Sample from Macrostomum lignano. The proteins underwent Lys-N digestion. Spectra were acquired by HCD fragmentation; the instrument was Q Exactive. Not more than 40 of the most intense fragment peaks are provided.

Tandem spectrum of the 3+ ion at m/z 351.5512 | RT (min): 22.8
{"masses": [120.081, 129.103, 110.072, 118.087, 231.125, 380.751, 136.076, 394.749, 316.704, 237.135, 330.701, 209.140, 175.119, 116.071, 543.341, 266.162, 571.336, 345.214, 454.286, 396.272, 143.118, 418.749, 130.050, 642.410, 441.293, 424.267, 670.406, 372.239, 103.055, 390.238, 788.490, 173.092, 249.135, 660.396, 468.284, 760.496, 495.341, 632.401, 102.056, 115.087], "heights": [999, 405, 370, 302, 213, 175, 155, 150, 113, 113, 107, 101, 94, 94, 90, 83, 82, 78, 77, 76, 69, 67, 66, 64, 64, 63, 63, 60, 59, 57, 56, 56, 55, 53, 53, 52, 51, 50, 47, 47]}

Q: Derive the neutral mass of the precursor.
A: Neutral mass = 3 × (m/z − 1.00728) = 1051.632 Da.

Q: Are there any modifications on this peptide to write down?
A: The answer is no.

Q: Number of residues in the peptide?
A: 9 residues.

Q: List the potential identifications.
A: KHVPRAVFV
Probability: 99%

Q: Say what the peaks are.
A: 118.087 y(1), 266.162 b(2), 345.214 b(6) 2+, 788.490 b(7), 394.749 b(7) 2+, 468.284 b(8) 2+, 249.135 b(2)-NH3, 760.496 a(7), 209.140 internal HV-CO, 237.135 internal HV, 424.267 internal VPRA, 571.336 internal PRAVF, 110.072 H immonium, 120.081 F immonium